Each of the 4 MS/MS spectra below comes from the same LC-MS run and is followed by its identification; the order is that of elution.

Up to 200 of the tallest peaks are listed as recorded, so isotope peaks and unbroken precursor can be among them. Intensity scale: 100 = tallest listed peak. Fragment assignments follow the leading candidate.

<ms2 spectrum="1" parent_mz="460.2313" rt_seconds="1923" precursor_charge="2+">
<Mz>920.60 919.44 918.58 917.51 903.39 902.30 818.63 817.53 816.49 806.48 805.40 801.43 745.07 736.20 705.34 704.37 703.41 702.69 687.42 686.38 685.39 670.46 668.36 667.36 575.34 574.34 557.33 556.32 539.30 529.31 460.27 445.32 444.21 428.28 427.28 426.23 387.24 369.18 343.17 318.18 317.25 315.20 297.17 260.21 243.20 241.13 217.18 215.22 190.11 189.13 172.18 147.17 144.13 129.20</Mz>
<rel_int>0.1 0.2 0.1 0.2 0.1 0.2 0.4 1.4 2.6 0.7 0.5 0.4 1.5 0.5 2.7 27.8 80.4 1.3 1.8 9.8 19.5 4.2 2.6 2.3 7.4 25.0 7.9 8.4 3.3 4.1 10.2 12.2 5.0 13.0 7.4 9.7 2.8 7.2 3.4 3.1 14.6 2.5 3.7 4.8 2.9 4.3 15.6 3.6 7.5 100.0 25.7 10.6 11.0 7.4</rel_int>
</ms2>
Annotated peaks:
| m/z | ion |
|---|---|
| 147.17 | y1 +K |
| 260.21 | y2 +L |
| 317.25 | y3 +G |
| 445.32 | y4 +Q |
| 574.34 | y5 +E |
| 703.41 | y6 +E |
| 816.49 | y7 +L |
| 217.18 | b2 +CL |
| 129.20 | y1-H2O |
| 243.20 | y2-NH3 |
| 428.28 | y4-NH3 |
| 556.32 | y5-H2O |
| 685.39 | y6-H2O |
| 343.17 | y6-H2O²⁺ |
| 189.13 | a2 |
| 704.37 | y6 13C |
| 817.53 | y7 13C |
Call: CLEEQGLK (0.99)
Modified residues: none
Molecular formula: C38H66N10O14S
Explained intensity: 69%
From protein: CTP synthase 1 (CTPS1, P17812)
Protein's organism: Homo sapiens
Precursor neutral mass: 918.448 Da

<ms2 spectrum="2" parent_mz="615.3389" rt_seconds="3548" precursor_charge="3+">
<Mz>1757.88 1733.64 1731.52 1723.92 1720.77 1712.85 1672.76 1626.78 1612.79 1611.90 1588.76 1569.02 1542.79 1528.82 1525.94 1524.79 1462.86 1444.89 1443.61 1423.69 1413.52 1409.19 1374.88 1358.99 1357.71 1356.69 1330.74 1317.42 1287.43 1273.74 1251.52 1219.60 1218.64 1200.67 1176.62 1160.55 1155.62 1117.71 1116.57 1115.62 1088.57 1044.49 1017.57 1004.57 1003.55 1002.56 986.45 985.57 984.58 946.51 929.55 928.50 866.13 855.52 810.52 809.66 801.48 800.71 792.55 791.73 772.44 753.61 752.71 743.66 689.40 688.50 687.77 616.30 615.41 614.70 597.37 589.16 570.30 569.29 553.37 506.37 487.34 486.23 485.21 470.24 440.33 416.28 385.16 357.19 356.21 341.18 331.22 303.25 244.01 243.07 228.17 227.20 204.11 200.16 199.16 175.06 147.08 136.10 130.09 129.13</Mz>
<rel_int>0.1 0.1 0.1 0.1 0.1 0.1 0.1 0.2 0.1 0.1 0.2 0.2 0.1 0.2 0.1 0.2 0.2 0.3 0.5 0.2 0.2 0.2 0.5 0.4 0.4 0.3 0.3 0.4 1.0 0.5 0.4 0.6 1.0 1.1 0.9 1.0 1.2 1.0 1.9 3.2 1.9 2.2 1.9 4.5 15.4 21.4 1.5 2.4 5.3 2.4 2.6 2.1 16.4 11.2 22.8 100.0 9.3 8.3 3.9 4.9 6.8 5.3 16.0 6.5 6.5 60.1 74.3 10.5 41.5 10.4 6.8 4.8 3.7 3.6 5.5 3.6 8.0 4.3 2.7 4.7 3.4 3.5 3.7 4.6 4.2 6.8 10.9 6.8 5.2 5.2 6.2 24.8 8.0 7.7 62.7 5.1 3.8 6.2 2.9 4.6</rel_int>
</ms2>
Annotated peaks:
| m/z | ion |
|---|---|
| 175.06 | y1 +R |
| 331.22 | y2 +R |
| 553.37 | y10²⁺ |
| 1176.62 | y11 +A |
| 687.77 | y13²⁺ +PT |
| 752.71 | y14²⁺ +E |
| 809.66 | y15²⁺ +N |
| 866.13 | y16²⁺ +I |
| 227.20 | b2 +II |
| 341.18 | b3 +N |
| 470.24 | b4 +E |
| 946.51 | y8-NH3 |
| 800.71 | y15-H2O²⁺ |
| 199.16 | a2 |
| 136.10 | Imm-Y |
Call: IINEPTAAAIAYGLDRR (0.98)
Modified residues: none
Molecular formula: C81H134N24O25
Explained intensity: 47%
From protein: Heat shock 70 kDa protein 6 (HSPA6, P17066)
Protein's organism: Homo sapiens
Precursor neutral mass: 1842.995 Da

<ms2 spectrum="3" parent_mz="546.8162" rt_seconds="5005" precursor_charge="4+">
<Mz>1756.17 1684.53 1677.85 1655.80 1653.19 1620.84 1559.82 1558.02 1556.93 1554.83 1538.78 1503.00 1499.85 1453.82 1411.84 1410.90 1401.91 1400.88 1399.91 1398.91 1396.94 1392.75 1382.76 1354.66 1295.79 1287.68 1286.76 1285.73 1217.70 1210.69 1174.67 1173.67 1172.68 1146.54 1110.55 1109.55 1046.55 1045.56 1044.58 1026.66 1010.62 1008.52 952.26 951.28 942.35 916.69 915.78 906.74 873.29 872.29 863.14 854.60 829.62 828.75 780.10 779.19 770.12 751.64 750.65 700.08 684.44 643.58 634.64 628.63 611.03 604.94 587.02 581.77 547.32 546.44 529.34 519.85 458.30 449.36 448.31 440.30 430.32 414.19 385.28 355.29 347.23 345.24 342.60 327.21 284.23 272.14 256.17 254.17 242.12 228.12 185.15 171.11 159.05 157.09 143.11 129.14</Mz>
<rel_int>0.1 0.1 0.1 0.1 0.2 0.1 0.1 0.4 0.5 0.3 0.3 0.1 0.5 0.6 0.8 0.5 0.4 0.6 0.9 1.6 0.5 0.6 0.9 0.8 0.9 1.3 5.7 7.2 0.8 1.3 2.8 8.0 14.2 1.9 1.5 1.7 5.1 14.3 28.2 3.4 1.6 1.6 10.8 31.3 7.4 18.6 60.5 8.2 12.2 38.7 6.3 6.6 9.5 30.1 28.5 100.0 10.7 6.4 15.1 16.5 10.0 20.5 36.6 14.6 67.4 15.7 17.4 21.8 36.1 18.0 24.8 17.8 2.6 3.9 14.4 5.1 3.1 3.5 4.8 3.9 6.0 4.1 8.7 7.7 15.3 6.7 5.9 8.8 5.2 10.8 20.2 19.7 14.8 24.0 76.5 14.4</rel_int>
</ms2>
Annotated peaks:
| m/z | ion |
|---|---|
| 347.23 | y3 +SIK |
| 448.31 | y4 +T |
| 684.44 | y6 +HV |
| 854.60 | y8 +GL |
| 1044.58 | y10 +SC |
| 1172.68 | y11 +K |
| 587.02 | y11²⁺ |
| 1285.73 | y12 +L |
| 643.58 | y12²⁺ |
| 700.08 | y13²⁺ +I |
| 1499.85 | y14 +T |
| 750.65 | y14²⁺ |
| 1556.93 | y15 +G |
| 779.19 | y15²⁺ |
| 519.85 | y15³⁺ |
| 828.75 | y16²⁺ +V |
| 872.29 | y17²⁺ +S |
| 581.77 | y17³⁺ |
| 915.78 | y18²⁺ +S |
| 611.03 | y18³⁺ |
| 951.28 | y19²⁺ +A |
| 634.64 | y19³⁺ |
| 171.11 | b2 +GI |
| 284.23 | b3 +I |
| 355.29 | b4 +A |
| 529.34 | b6 +SS |
| 129.14 | y1-H2O |
| 242.12 | y2-H2O |
| 430.32 | y4-H2O |
| 1026.66 | y10-H2O |
| 770.12 | y15-H2O²⁺ |
| 863.14 | y17-H2O²⁺ |
| 906.74 | y18-H2O²⁺ |
| 143.11 | a2 |
| 256.17 | a3 |
| 327.21 | a4 |
| 449.36 | y4 13C |
| 1045.56 | y10 13C |
| 1173.67 | y11 13C |
| 1286.76 | y12 13C |
| 1558.02 | y15 13C |
Call: GIIASSVGTILKSCGLHVTSIK (0.99)
Modified residues: none
Molecular formula: C96H170N26O29S
Explained intensity: 71%
From protein: CTP synthase 1 (CTPS1, P17812)
Protein's organism: Homo sapiens
Precursor neutral mass: 2183.236 Da

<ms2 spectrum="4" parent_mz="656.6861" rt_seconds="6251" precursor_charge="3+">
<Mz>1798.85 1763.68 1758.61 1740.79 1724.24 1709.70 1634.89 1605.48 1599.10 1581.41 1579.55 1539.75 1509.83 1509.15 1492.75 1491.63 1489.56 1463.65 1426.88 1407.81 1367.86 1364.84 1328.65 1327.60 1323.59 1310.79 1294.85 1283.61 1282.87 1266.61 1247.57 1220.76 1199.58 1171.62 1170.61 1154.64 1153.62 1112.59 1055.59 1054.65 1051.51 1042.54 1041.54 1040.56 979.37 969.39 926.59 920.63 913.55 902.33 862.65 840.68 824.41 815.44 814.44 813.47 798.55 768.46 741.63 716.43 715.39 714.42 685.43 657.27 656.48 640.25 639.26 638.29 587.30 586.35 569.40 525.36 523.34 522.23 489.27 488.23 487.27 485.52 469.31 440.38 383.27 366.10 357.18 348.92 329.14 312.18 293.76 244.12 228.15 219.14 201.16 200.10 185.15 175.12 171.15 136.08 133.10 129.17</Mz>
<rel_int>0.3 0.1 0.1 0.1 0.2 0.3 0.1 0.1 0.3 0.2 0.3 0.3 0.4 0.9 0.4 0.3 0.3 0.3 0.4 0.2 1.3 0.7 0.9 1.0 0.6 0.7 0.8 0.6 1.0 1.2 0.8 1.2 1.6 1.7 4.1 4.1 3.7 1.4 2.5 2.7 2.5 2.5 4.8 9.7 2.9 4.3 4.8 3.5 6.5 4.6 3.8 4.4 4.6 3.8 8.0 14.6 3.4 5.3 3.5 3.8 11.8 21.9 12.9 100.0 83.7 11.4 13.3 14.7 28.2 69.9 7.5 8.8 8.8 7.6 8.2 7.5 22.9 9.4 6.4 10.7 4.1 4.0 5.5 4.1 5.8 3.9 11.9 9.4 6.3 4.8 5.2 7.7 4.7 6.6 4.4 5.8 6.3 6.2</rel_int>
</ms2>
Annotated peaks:
| m/z | ion |
|---|---|
| 175.12 | y1 +R |
| 329.14 | y3 +PG |
| 487.27 | y5 +GT |
| 586.35 | y6 +V |
| 293.76 | y6²⁺ |
| 685.43 | y7 +V |
| 798.55 | y8 +I |
| 913.55 | y9 +D |
| 244.12 | b2 +DQ |
| 357.18 | b3 +L |
| 1055.59 | b10 |
| 1170.61 | b11 +D |
| 741.63 | b14²⁺ +IVV |
| 312.18 | y3-NH3 |
| 469.31 | y5-H2O |
| 569.40 | y6-NH3 |
| 525.36 | b5-H2O |
| 638.29 | b6-H2O |
| 768.46 | b7-NH3 |
| 1153.62 | b11-NH3 |
| 488.23 | y5 13C |
| 587.30 | y6 13C |
| 1171.62 | b11 13C |
Call: DQLSVLENGVDIVVGTPGR (0.99)
Modified residues: none
Molecular formula: C84H142N24O30
Explained intensity: 35%
From protein: ATP-dependent RNA helicase DDX1 (DDX1, Q92499)
Protein's organism: Homo sapiens
Precursor neutral mass: 1967.036 Da

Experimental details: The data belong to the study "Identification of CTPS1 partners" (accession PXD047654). Sample source (organism): Homo sapiens. The study asks which proteins associate with the CTP synthetase CTPS1. GFP-tagged CTPS1 or GFP alone was stably expressed in CTPS1-knockout HEK293T cells and pulled down with anti-GFP beads for interactor identification by LC-MS/MS, with four independent samples per bait. Sample conditions: strain: HEK293T; material: cells; extract: GFP-Trap immunoprecipitate, on-bead tryptic digest. Proteolysis: trypsin. The peptide ions were fragmented by HCD; the mass spectrometer was Orbitrap Fusion. Fragment masses are of low resolution, good to about 0.5 m/z.